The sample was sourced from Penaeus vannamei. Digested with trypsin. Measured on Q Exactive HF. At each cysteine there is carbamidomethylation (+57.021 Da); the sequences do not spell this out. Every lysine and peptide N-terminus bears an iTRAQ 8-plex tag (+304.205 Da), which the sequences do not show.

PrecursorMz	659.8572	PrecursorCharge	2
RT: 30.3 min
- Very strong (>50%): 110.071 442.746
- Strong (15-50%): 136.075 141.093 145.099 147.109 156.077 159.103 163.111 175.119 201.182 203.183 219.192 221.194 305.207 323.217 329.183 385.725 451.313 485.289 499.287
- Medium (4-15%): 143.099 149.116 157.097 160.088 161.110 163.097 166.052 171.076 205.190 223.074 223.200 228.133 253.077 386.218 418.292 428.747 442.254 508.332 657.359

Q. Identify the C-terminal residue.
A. It is methionine (M).

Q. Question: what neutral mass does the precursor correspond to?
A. 1317.700 Da, calculated as (m/z − 1.00728) × 2.

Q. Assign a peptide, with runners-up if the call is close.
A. NTHLNIVGM[+15.9949] (very high, 98%)

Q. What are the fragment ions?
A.
mz,ion
166.052,y1
223.074,y2
657.359,b3
385.725,b4(2+)
442.746,b5(2+)
499.287,b6(2+)
110.071,imm. H

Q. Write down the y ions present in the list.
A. y1 and y2.

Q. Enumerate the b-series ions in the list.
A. b3, b4, b5 and b6.